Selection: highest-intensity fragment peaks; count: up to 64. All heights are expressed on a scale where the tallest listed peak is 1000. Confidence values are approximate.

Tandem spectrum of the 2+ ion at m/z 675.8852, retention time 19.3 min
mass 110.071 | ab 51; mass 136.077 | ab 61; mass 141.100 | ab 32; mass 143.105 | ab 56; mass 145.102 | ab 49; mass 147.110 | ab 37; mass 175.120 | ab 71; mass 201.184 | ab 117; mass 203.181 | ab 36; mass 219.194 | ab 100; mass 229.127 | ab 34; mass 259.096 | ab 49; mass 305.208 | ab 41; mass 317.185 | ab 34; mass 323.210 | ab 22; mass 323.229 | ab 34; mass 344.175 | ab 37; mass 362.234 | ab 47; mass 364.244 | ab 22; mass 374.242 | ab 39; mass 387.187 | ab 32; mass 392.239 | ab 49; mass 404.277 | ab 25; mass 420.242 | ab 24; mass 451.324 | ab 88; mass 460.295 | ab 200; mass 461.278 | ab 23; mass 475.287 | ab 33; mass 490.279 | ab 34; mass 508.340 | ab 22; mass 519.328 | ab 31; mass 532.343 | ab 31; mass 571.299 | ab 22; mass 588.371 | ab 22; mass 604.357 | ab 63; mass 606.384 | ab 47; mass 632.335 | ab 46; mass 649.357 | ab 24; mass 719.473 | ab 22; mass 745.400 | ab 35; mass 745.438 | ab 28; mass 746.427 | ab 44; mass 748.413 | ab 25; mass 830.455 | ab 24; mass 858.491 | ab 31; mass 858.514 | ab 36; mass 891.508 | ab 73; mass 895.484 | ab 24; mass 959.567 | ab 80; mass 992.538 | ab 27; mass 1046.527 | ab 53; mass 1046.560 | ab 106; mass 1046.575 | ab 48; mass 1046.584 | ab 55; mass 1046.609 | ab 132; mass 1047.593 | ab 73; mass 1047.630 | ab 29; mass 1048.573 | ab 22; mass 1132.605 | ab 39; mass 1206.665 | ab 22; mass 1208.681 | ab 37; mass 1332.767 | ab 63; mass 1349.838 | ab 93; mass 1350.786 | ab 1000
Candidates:
  [iTRAQ8plex]-STIIGDTLAR (prob. 0.99)
Mods: an iTRAQ 8-plex tag on the N-terminus; Elemental formula: C51[13C]7H103N16[15N]O19; Calculated monoisotopic mass: 1349.7821 Da; Precursor error: -19.4 ppm; Intensity explained: 20%; Bonds covered: 7 of 9; Residues whose order the peaks leave open: G5-D6, L8-A9
Peak assignments: y1 175.120, y2-NH3 229.127, a1 364.244, b1 392.239, y4 460.295, b2-H2O 475.287, b3-H2O 588.371, b3 606.384, y6 632.335, b4 719.473, y7 745.438, y8 858.514, b6 891.508, y9 959.567, b7 992.538

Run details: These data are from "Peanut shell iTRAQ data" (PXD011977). The sample under study is from Arachis hypogaea. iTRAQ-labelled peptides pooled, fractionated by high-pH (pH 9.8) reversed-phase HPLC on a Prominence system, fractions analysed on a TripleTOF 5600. Sample conditions: run type: fraction series; material: shell; extract: high-pH reversed-phase peptide fraction; itraq channels: mixed treatment conditions. The digest was prepared with trypsin. Instrument for these spectra: TripleTOF 5600.